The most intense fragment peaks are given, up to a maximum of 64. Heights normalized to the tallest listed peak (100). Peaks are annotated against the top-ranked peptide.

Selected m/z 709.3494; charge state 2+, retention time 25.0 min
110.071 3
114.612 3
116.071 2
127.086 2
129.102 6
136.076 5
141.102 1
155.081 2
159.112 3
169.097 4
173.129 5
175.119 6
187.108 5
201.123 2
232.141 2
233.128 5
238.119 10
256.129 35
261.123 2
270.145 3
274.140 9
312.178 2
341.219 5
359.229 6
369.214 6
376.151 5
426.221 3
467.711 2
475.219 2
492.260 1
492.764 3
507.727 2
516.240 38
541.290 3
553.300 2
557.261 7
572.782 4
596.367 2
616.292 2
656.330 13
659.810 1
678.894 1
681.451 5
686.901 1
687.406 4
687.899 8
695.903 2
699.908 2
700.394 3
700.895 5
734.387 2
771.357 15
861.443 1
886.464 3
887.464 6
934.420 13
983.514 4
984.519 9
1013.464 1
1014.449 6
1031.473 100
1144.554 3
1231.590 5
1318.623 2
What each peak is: y1 +R 175.119; y2 +H 312.178; y3 +N 426.221; y4 +M 557.261; y5 +V 656.330; y6 +D 771.357; y7 +Y 934.420; y7++ 467.711; y8 +P 1031.473; y8++ 516.240; y9 +L 1144.554; y9++ 572.782; y10 +S 1231.590; y10++ 616.292; y11 +S 1318.623; y11++ 659.810; b2 +VS 187.108; b3 +S 274.140; b8 861.443; y8-H2O 1013.464; y8-NH3 1014.449; y8-NH3++ 507.727; b2-H2O 169.097; b3-H2O 256.129; b4-H2O 369.214; a2 159.112; SL-CO internal 173.129; SL internal 201.123; PY-CO internal 233.128; PY internal 261.123; PYD internal 376.151; PYDV internal 475.219; immonium H 110.071; immonium Y 136.076
Proposed peptide: VSSLPYDVMNHR [0.99]
Modified residues: none | Chemical formula: C61H96N18O19S | Calculated monoisotopic mass: 1416.6820 Da | Precursor error: +1.6 ppm | Source protein: DUF1015 domain-containing protein (Amuc_0704, B2UQ06) | Taxon: Akkermansia muciniphila

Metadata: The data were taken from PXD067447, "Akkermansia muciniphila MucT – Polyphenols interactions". The analysed material came from Akkermansia muciniphila ATCC BAA-835. The protease used was trypsin. Fragmentation was carried out by HCD, with Orbitrap Exploris 480 as the instrument.